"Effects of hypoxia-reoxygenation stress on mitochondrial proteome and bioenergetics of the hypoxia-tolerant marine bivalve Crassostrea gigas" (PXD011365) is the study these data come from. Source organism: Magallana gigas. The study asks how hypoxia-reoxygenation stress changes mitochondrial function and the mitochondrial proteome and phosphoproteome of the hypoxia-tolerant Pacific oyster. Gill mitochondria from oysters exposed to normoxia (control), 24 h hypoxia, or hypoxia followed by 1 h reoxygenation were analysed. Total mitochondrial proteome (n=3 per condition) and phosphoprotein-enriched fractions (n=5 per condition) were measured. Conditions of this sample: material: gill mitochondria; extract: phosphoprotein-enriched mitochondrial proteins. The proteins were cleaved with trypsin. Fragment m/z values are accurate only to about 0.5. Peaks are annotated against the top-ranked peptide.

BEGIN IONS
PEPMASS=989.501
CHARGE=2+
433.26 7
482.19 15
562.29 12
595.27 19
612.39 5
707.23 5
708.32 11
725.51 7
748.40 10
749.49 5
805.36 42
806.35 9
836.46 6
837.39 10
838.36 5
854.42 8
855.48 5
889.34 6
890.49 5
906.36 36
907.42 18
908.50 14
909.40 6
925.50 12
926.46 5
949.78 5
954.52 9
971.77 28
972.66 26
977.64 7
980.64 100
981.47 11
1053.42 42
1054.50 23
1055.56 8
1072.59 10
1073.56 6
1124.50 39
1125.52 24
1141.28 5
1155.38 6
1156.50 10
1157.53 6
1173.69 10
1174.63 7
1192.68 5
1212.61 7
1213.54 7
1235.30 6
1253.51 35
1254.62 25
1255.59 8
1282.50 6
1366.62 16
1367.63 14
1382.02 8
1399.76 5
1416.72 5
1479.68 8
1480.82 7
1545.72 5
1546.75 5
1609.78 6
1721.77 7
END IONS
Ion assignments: 433.26 -> y4 | 562.29 -> y5 +E | 748.40 -> y6 +W | 805.36 -> y7 +G | 906.36 -> y8 +T | 1053.42 -> y9 +F | 1124.50 -> y10 +A | 1253.51 -> y11 +E | 1366.62 -> y12 +L | 1479.68 -> y13 +L | 1721.77 -> y15 +IE | 612.39 -> b5 | 725.51 -> b6 +L | 854.42 -> b7 +E | 925.50 -> b8 +A | 1072.59 -> b9 +F | 1173.69 -> b10 +T | 1416.72 -> b12 +GW | 1545.72 -> b13 +E | 889.34 -> y8-NH3 | 482.19 -> b4-NH3 | 595.27 -> b5-NH3 | 708.32 -> b6-NH3 | 836.46 -> b7-H2O | 837.39 -> b7-NH3 | 1156.50 -> b10-NH3 | 1212.61 -> b11-H2O | 1213.54 -> b11-NH3 | 1399.76 -> b12-NH3 | 980.64 -> p-H2O++ | 749.49 -> y6 M+1 | 806.35 -> y7 M+1 | 838.36 -> b7-NH3 M+1 | 855.48 -> b7 M+1 | 926.46 -> b8 M+1 | 1073.56 -> b9 M+1 | 1125.52 -> y10 M+1 | 1157.53 -> b10-NH3 M+1 | 1174.63 -> b10 M+1 | 1254.62 -> y11 M+1 | 1367.63 -> y12 M+1 | 1480.82 -> y13 M+1 | 1546.75 -> b13 M+1
Best match: QQIELLEAFTGWETANK
Match confidence: 99%
Explained intensity: 75%
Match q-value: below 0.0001
Residues whose order the peaks leave open: I3-E4, T14-K17